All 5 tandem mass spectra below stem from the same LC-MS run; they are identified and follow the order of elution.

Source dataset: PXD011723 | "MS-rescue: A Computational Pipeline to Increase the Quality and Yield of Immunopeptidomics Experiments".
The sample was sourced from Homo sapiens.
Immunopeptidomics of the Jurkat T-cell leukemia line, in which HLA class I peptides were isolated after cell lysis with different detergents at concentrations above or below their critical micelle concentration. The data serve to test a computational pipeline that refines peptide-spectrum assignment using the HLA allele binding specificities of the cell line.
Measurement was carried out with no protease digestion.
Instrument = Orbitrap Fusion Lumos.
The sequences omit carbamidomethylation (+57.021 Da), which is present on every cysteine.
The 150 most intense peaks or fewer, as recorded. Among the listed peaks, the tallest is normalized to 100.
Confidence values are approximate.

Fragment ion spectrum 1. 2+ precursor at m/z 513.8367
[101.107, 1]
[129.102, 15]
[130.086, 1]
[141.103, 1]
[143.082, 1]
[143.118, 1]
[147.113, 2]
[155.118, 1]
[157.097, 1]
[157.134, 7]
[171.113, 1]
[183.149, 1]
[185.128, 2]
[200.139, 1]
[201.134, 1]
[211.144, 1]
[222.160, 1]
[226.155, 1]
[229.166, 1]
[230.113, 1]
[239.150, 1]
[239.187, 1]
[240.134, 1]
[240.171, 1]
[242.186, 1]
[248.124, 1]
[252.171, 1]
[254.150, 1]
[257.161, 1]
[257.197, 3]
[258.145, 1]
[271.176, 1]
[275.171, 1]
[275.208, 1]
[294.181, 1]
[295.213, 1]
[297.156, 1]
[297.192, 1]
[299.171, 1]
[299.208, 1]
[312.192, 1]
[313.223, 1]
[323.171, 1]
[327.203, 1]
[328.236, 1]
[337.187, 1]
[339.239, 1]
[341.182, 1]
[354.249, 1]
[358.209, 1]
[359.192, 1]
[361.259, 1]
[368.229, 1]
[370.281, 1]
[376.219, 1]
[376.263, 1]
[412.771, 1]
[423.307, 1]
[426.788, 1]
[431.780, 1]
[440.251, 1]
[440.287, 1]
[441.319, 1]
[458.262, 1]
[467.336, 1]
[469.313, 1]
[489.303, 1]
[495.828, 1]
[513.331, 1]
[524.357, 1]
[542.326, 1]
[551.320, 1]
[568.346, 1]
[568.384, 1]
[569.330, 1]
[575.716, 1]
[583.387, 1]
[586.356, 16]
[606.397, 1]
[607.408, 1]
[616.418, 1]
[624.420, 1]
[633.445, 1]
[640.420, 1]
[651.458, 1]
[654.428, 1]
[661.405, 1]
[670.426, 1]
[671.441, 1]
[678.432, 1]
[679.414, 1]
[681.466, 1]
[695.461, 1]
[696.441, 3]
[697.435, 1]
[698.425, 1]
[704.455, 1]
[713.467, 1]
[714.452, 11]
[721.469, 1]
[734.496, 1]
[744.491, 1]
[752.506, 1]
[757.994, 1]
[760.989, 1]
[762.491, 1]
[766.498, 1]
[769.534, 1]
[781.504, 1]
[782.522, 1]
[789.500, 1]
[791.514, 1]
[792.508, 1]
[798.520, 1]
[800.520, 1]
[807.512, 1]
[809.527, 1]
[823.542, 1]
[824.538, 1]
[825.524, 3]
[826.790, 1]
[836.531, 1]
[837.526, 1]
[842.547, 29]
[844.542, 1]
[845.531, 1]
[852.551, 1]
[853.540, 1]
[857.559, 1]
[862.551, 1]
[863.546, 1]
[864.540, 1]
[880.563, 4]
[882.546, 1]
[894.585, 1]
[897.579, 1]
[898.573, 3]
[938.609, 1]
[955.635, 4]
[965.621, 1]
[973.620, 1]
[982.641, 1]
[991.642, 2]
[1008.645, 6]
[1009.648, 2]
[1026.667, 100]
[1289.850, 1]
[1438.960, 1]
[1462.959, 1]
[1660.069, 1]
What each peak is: 101.11 [immonium K]; 129.10 [y1-H2O]; 130.09 [y1-NH3]; 147.11 [y1]; 157.13 [a2]; 183.15 [internal-PL-CO]; 185.13 [b2]; 211.14 [internal-PL]; 226.16 [internal-KP]; 230.11 [internal-TQ]; 242.19 [internal-IK]; 257.16 [y2-H2O]; 257.20 [internal-KK]; 258.15 [y2-NH3]; 275.17 [y2]; 294.18 [internal-PLT-H2O]; 295.21 [b3-H2O]; 312.19 [internal-PLT]; 313.22 [b3]; 339.24 [internal-KPL]; 354.25 [internal-KKP]; 358.21 [y3-H2O]; 359.19 [y3-NH3]; 370.28 [internal-IKK]; 376.22 [y3]; 412.77 [y7-H2O²⁺]; 423.31 [b4-H2O]; 431.78 [b8-H2O²⁺]; 440.25 [internal-PLTQ]; 440.29 [internal-KPLT]; 441.32 [b4]; 467.34 [internal-IKKP]; 469.31 [y8-H2O²⁺]; 489.30 [y4]; 568.35 [y5-H2O]; 569.33 [y5-NH3]; 586.36 [y5]; 633.45 [b6-H2O]; 651.46 [b6]; 696.44 [y6-H2O]; 714.45 [y6]; 734.50 [b7-H2O]; 752.51 [b7]; 824.54 [y7-H2O]; 825.52 [y7-NH3]; 842.55 [y7]; 862.55 [b8-H2O]; 880.56 [b8]; 938.61 [y8-NH3]; 955.64 [y8]; 1026.67 [precursor]
Peptide candidates: {"AIKKPLTQK": "99%"}

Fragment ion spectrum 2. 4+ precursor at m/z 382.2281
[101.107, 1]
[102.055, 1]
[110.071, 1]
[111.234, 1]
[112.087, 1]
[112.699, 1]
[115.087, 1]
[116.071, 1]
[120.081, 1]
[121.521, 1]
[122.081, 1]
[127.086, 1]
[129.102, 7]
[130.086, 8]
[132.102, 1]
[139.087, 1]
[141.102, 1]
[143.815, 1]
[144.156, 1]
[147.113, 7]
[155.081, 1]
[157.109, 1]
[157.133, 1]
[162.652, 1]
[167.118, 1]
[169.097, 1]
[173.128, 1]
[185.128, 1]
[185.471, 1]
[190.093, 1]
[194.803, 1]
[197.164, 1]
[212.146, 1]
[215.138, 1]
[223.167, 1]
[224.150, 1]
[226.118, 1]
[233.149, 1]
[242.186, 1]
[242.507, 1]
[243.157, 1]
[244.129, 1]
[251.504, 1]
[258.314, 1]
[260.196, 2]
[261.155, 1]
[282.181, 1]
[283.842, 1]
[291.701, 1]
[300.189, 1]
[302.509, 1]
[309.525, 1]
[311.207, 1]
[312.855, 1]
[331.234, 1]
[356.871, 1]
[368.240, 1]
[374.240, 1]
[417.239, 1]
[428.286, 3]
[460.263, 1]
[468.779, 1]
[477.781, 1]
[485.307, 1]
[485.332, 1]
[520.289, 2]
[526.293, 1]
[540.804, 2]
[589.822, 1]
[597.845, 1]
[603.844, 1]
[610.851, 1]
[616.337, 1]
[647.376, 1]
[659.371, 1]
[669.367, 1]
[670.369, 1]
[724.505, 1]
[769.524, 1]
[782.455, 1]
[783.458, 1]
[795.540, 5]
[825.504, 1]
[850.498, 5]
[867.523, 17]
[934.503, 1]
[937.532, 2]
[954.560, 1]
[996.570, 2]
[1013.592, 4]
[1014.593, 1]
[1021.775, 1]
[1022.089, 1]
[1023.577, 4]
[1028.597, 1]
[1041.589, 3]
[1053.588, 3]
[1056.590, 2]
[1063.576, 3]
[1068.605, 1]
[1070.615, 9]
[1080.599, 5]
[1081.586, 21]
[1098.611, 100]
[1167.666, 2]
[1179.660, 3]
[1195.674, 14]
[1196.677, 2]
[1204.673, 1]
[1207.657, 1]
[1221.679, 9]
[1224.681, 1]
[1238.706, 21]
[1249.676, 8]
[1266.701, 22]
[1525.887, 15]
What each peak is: 101.11 [immonium K]; 112.09 [immonium R-NH3]; 127.09 [b2-NH3²⁺]; 129.10 [y1-H2O]; 130.09 [y1-NH3]; 141.10 [internal-PA-CO]; 147.11 [y1]; 155.08 [internal-GP]; 157.13 [internal-AL-CO]; 169.10 [internal-PA]; 185.13 [internal-AL]; 194.80 [b4³⁺]; 226.12 [internal-GPA]; 242.19 [y2-H2O]; 243.16 [y5²⁺]; 251.50 [b6³⁺]; 260.20 [y2]; 282.18 [internal-PAL]; 291.70 [b4²⁺]; 331.23 [y3]; 368.24 [b6-NH3²⁺]; 428.29 [y4]; 468.78 [b8-H2O²⁺]; 477.78 [b8²⁺]; 485.31 [y5]; 540.80 [b10-H2O²⁺]; 589.82 [b11-NH3²⁺]; 659.37 [y7]; 850.50 [b7-NH3]; 867.52 [b7]; 937.53 [b8-NH3]; 954.56 [b8]; 1013.59 [a9]; 1014.59 [a9 M+1]; 1023.58 [b9-H2O]; 1041.59 [b9]; 1070.62 [a10]; 1080.60 [b10-H2O]; 1081.59 [b10-NH3]; 1098.61 [b10]; 1167.67 [a11]; 1195.67 [b11]; 1196.68 [b11 M+1]; 1238.71 [a12]; 1249.68 [b12-NH3]; 1266.70 [b12]; 1525.89 [precursor]
Peptide candidates: {"RLRRLGDSSGPALK": "90%"}

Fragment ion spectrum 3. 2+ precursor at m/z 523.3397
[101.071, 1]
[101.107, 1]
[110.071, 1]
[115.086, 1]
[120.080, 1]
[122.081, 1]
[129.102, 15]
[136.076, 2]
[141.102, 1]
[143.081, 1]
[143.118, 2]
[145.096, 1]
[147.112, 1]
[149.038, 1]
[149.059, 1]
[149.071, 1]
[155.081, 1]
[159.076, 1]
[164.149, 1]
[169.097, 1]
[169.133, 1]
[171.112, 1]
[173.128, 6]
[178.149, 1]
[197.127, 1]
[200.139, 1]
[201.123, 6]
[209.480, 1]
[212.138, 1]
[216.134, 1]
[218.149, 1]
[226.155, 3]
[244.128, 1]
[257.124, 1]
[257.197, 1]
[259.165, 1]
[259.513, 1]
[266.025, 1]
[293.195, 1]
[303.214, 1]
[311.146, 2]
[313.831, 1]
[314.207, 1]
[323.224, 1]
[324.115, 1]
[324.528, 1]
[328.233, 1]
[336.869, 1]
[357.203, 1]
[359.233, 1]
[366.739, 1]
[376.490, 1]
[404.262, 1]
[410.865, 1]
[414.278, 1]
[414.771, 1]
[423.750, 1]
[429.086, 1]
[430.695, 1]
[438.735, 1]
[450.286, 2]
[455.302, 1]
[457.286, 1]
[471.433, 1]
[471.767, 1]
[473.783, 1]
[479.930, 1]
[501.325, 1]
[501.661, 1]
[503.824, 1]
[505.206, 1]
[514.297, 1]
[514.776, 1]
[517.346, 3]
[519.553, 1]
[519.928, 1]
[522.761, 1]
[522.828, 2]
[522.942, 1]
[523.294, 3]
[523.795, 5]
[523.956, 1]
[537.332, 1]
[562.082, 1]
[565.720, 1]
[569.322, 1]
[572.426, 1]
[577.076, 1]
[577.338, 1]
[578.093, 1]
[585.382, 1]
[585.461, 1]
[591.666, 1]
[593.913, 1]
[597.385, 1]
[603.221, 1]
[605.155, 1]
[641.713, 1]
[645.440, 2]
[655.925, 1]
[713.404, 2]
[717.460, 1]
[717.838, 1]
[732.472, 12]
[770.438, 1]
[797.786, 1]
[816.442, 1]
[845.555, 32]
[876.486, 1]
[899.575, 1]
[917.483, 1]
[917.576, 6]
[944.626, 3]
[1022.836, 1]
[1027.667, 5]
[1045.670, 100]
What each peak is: 101.11 [immonium K]; 129.10 [y1-H2O]; 147.11 [y1]; 173.13 [a2]; 201.12 [b2]; 303.21 [y2]; 314.21 [b3]; 323.22 [y5²⁺]; 366.74 [y6²⁺]; 404.26 [y3]; 414.28 [y7-H2O²⁺]; 414.77 [y7-NH3²⁺]; 450.29 [b8²⁺]; 517.35 [y4]; 645.44 [y5]; 732.47 [y6]; 845.56 [y7]; 944.63 [y8]; 1045.67 [precursor]
Peptide candidates: {"TVLSKLTRK": "95%"}

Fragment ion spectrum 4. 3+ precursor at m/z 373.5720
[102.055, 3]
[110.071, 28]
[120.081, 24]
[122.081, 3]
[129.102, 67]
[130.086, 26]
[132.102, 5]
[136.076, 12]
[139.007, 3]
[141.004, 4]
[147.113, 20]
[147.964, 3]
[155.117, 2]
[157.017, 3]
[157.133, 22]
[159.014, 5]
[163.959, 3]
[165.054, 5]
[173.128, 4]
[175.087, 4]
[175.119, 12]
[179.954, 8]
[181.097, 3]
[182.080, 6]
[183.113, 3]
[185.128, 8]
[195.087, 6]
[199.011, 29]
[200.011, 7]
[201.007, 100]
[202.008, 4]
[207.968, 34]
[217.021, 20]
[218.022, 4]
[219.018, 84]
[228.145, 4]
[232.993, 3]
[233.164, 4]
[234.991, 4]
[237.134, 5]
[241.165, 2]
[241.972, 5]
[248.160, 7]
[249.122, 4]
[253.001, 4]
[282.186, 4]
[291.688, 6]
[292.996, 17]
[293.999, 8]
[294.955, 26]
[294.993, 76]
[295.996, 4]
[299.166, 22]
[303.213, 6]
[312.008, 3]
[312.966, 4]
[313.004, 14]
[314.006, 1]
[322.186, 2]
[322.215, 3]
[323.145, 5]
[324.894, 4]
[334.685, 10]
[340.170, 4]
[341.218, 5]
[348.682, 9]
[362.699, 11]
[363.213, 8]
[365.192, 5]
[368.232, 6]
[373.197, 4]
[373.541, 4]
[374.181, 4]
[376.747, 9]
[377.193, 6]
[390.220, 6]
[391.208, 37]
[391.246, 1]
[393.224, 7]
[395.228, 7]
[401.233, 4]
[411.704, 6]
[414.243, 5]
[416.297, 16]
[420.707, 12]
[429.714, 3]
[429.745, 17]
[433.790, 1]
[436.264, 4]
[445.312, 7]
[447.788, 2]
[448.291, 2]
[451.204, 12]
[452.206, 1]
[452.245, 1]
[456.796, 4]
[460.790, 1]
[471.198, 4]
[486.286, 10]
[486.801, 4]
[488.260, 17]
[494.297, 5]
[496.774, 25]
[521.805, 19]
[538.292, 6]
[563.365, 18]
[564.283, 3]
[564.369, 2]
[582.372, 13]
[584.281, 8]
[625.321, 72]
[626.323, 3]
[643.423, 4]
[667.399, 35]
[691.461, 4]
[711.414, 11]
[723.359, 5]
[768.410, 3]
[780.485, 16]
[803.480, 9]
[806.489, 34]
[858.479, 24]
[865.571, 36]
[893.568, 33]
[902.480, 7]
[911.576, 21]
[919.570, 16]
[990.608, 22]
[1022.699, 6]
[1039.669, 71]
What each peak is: 120.08 [immonium F]; 175.12 [y1]; 183.11 [b2-NH3]; 282.19 [y4²⁺]; 303.21 [y2]; 416.30 [y3]; 486.80 [y8-H2O²⁺]; 563.37 [y4]; 564.37 [y4 M+1]; 691.46 [y5]; 806.49 [y6]; 919.57 [y7]; 990.61 [y8]
Peptide candidates: {"KALDKFLKR": "90%"}
Probably co-isolated: RAYPHVFTK, 3+, precursor 373.54. Ions: 147.11 [y1]; 228.15 [b2]; 248.16 [y2]; 391.21 [b3]; 395.23 [y3]; 488.26 [b4]; 494.30 [y4]; 625.32 [b5]

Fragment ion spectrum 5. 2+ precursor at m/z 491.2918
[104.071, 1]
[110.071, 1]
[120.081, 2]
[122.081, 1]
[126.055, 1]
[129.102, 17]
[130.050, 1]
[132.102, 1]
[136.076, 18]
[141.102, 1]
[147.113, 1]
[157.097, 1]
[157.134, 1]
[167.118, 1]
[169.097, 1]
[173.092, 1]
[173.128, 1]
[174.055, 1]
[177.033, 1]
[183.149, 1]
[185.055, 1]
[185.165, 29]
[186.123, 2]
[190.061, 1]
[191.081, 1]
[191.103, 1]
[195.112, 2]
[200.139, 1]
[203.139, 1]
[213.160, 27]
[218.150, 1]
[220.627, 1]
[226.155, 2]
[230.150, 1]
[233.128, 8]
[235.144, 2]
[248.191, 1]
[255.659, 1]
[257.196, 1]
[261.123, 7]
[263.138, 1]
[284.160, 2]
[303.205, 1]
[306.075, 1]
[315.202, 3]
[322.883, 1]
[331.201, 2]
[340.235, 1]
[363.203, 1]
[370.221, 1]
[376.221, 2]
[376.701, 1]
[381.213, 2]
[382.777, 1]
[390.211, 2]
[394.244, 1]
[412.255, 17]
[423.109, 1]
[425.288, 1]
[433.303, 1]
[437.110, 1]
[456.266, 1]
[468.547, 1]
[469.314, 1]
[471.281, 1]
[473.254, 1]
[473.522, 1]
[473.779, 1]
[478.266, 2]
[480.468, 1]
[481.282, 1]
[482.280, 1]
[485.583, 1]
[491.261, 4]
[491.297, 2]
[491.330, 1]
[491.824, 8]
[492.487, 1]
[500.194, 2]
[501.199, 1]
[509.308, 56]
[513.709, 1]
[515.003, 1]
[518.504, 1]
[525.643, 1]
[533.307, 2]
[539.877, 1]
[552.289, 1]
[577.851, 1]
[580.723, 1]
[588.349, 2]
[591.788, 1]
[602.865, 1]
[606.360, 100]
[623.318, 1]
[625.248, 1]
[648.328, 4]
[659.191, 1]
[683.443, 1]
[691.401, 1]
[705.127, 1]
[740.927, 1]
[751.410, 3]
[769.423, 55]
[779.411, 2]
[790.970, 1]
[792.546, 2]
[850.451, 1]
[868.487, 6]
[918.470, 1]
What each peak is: 129.10 [y1-H2O]; 136.08 [immonium Y]; 141.10 [internal-PA-CO]; 147.11 [y1]; 167.12 [internal-PP-CO]; 169.10 [internal-PA]; 185.17 [a2]; 195.11 [internal-PP]; 200.14 [y2-H2O]; 213.16 [b2]; 218.15 [y2]; 233.13 [internal-YP-CO]; 235.14 [internal-VY-CO]; 261.12 [internal-YP]; 263.14 [internal-VY]; 315.20 [y3]; 363.20 [internal-PPPA]; 376.22 [b3]; 376.70 [y7-NH3²⁺]; 394.24 [y4-H2O]; 412.26 [y4]; 509.31 [y5]; 606.36 [y6]; 769.42 [y7]; 868.49 [y8]
Peptide candidates: {"IVYPPPPAK": "99%"}